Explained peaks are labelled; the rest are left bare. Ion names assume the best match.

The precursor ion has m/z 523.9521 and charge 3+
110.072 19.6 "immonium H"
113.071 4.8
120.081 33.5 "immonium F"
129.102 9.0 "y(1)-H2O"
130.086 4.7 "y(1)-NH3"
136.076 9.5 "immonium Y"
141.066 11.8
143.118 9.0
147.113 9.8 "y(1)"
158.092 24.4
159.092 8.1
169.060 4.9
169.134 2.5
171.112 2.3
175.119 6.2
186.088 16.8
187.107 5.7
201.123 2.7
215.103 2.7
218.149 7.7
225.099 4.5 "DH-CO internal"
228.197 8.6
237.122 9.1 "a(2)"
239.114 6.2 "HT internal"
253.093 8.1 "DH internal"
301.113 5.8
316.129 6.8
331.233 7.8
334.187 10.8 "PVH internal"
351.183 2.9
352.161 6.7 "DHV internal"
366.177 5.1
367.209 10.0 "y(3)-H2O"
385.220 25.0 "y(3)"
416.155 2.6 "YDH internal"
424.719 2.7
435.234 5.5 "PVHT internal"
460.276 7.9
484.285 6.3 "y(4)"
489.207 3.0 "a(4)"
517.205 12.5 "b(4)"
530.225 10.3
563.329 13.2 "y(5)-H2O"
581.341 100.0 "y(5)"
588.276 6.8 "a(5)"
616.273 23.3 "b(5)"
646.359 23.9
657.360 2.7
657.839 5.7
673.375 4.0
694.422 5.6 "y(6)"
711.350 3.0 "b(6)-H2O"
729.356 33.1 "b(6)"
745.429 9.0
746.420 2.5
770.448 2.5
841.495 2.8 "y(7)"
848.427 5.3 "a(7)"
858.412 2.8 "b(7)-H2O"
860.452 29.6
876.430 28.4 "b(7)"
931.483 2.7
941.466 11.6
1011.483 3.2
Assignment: TYDHVLFLPVHTK (0.99)
PTMs: none
Share of listed intensity explained: 61%
Bonds covered: 8 of 12
Protein's organism: Sordaria macrospora
Neutral mass: 1568.834 Da

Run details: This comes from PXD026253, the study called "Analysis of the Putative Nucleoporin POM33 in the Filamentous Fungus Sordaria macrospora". This one is from Sordaria macrospora. The study asks which proteins interact with the putative nucleoporin POM33 in Sordaria macrospora, and whether it anchors the STRIPAK complex. TagRFP-T pulldowns from a POM33-TagRFP-T complemented deletion strain were compared with a free TagRFP-T control strain, with three biological replicates in two independent experiments, followed by label-free quantification. The sample: material: mycelium; medium: biomalt maize medium (BMM), liquid; time: 3 days growth; extract: anti-TagRFP-T pulldown, in-gel tryptic digest. The protein sample was treated with trypsin for digestion. Mass spectrometer: Q Exactive HF. The peak lists were processed by MaxQuant, which moves fragments of known charge to their 1+ m/z.